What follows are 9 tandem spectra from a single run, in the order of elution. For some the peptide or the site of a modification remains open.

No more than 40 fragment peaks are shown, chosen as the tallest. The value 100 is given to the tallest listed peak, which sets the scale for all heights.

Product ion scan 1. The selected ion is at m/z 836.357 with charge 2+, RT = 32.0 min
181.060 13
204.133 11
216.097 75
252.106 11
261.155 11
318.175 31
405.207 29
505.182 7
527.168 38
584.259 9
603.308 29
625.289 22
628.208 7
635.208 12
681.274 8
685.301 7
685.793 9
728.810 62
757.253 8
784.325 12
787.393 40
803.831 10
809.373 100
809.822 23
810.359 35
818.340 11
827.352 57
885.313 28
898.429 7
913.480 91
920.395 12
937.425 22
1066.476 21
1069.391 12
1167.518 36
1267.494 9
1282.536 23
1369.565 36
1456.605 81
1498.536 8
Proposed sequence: SQSSDTEQPSPTSGGGK, carrying a sodium ion in place of a proton (+21.982 Da) at an undetermined site - 0.90
Protein's organism: Rattus norvegicus
Annotation: 1456.605 = y15, 216.097 = b2, 728.810 = y15++, 827.352 = precursor-H2O++, 787.393 = y9, 1369.565 = y14, 1167.518 = y12, 318.175 = y4, 603.308 = y7, 405.207 = y5, 885.313 = b8, 1282.536 = y13, 1066.476 = y11, 784.325 = y16-NH3++, 1069.391 = b10, 204.133 = y2, 261.155 = y3, 584.259 = y12++, 1267.494 = b12, 757.253 = b7, 898.429 = y10-NH3, 505.182 = b5, 685.301 = y14++

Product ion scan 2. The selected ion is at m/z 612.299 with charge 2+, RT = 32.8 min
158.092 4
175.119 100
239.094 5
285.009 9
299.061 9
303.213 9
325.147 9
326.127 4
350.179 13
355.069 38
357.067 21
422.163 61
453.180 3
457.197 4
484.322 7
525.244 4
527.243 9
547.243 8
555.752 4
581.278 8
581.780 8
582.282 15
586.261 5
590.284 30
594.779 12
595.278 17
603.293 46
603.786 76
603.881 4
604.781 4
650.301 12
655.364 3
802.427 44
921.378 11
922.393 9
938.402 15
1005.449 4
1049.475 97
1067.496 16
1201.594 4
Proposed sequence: LGNDFHTNKR + a sodium ion in place of a proton (+21.982 Da) (site open) - 0.90
Annotation: 175.119 = y1, 1049.475 = b9, 603.786 = precursor-NH3++, 422.163 = b4, 603.293 = precursor-H2O++, 802.427 = y6, 921.378 = b8, 303.213 = y2, 527.243 = y8++, 547.243 = y9-NH3++, 555.752 = y9++, 525.244 = b9++, 158.092 = y1-NH3, 655.364 = y5

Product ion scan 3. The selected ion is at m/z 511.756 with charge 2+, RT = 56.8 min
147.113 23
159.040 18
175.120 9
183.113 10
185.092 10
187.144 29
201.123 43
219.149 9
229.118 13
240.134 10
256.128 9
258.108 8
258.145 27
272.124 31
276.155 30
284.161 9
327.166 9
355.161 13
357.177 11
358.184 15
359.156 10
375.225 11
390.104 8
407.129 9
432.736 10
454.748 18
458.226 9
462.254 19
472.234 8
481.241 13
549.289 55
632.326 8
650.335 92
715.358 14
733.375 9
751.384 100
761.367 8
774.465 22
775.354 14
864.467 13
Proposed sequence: [Carbamyl]-DLTTSSVEK - 0.90
Protein's organism: Rattus norvegicus
Annotation: 751.384 = y7, 650.335 = y6, 549.289 = y5, 201.123 = int VE-CO, 272.124 = b2, 276.155 = y2, 258.145 = y2-H2O, 147.113 = y1, 462.254 = y4, 159.040 = b1, 355.161 = b3-H2O, 864.467 = y8, 229.118 = int VE, 375.225 = y3, 432.736 = y8++, 733.375 = y7-H2O, 632.326 = y6-H2O

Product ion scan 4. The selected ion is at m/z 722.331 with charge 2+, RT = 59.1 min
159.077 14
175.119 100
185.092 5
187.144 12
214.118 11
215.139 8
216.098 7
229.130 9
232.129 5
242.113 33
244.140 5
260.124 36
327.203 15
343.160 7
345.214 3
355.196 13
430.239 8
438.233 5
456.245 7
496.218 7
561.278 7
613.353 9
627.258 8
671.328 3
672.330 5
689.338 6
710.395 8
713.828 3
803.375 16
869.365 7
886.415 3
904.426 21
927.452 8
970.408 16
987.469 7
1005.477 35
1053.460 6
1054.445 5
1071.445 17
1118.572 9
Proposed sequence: TGTLTTNQMSVC[Dioxidation]R - 0.85
Annotation: 175.119 = y1, 260.124 = b3, 242.113 = b3-H2O, 970.408 = y8, 159.077 = b2, 355.196 = b4-H2O, 187.144 = int TL-CO, 215.139 = int TL, 627.258 = y5, 496.218 = y4, 869.365 = y7, 216.098 = int TN, 456.245 = b5-H2O, 232.129 = a3

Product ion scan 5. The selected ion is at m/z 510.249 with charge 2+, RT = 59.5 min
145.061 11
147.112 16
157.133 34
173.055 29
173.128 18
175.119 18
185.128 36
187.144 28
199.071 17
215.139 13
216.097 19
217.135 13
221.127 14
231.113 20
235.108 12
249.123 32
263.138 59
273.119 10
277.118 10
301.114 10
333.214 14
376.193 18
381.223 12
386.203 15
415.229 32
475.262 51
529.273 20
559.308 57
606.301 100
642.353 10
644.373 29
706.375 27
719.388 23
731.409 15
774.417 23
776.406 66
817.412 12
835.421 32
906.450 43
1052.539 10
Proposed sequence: N[Deamidated]GAGLMVNSR - 0.98
Protein's organism: Rattus norvegicus
Annotation: 606.301 = y5, 776.406 = y7, 475.262 = y4, 173.055 = b2, 719.388 = y6, 216.097 = a3, 175.119 = y1, 376.193 = y3, 145.061 = a2, 301.114 = b4, 273.119 = a4

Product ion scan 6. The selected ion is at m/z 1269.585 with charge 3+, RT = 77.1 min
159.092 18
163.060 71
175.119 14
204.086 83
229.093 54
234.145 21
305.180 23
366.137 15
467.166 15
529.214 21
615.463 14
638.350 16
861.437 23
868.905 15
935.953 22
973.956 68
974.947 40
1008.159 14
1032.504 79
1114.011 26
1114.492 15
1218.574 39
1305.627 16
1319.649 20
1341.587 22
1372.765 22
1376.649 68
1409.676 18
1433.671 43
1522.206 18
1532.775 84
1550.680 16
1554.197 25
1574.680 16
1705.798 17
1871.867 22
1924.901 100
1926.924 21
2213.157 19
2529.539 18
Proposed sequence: NNNWESSANKPVSGWGEGGQSEIGTWGNGGNTNLASK selected as M+2 - 0.85
Annotation: 1032.504 = y11, 1376.649 = y14, 229.093 = b2, 1218.574 = y12, 305.180 = y3, 861.437 = y9, 529.214 = b4, 234.145 = y2, 1319.649 = y13, 1522.206 = y31-NH3++, 159.092 = imm(W), 1705.798 = y17

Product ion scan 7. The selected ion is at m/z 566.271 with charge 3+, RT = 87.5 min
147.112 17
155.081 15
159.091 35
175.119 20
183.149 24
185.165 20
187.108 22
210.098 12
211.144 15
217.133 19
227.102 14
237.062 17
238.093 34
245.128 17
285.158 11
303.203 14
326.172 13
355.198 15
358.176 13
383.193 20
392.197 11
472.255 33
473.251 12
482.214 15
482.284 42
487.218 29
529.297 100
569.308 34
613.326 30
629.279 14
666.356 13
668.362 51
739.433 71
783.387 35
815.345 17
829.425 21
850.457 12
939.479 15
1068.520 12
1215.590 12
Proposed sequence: [Carbamyl]-GHPFFEGVDWGHIR - 0.90
Protein's organism: Rattus norvegicus
Annotation: 668.362 = y5, 482.284 = y4, 159.091 = imm(W), 783.387 = y6, 238.093 = b2, 383.193 = y6-H2O++, 175.119 = y1, 815.345 = b7, 939.479 = y8, 482.214 = b4, 629.279 = b5, 326.172 = y5-NH3++, 1068.520 = y9, 1215.590 = y10, 210.098 = a2, 392.197 = y6++

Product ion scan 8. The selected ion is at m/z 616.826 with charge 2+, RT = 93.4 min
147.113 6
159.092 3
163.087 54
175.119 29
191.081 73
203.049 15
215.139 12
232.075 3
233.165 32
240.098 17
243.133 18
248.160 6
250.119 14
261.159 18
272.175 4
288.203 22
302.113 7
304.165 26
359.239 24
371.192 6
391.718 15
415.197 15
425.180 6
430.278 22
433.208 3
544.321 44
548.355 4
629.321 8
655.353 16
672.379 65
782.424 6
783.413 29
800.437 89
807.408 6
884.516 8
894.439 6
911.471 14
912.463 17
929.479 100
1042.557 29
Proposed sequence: [Carbamyl]-FLEQQNAALR - 0.85
Annotation: 929.479 = y8, 800.437 = y7, 191.081 = b1, 672.379 = y6, 163.087 = a1, 544.321 = y5, 783.413 = y7-NH3, 1042.557 = y9, 175.119 = y1, 304.165 = b2, 359.239 = y3, 288.203 = y2, 430.278 = y4, 243.133 = int LE, 655.353 = y6-NH3, 415.197 = b3-H2O, 911.471 = y8-H2O, 215.139 = int LE-CO, 371.192 = int LEQ, 433.208 = b3

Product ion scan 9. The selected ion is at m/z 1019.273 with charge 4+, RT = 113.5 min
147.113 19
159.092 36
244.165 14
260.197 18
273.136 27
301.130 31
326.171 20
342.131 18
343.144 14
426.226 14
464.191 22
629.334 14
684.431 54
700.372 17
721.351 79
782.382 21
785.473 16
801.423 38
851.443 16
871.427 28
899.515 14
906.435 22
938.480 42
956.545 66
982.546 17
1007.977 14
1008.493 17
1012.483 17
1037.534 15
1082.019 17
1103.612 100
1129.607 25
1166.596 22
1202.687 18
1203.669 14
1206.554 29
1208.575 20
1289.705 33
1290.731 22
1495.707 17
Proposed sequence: NWYQGDNPNKPMNPLITGVFGAVAGAASVFGNTPLDVIK selected as M+1 - 0.70; or NWYQGDNPNKPMN[Deamidated]PLITGVFGAVAGAASVFGNTPLDVIK - 0.05; or NWYQGDNPN[Deamidated]KPMNPLITGVFGAVAGAASVFGNTPLDVIK - 0.05; or NWYQGDN[Deamidated]PNKPMNPLITGVFGAVAGAASVFGNTPLDVIK - 0.05
The 1 Da shift has two readings: isotope or deamidation.
Protein's organism: Rattus norvegicus
Annotation under the best match: 1103.612 = y10, 956.545 = y9, 684.431 = y6, 159.092 = imm(W), 1289.705 = y12, 301.130 = b2, 273.136 = a2, 464.191 = b3, 326.171 = int PLD, 147.113 = y1, 260.197 = y2, 1202.687 = y11, 1012.483 = b18-NH3++, 785.473 = y7, 343.144 = int PMN, 899.515 = y8

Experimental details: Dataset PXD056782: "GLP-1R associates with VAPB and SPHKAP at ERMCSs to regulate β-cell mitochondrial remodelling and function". The biological source of the sample is Rattus norvegicus. Sample conditions: material: beta cell line (insulinoma cells); extract: anti-FLAG co-immunoprecipitate, on-bead tryptic digest. Peptides were produced with trypsin as the protease. The measurements used Q Exactive as the mass spectrometer and HCD for fragmentation.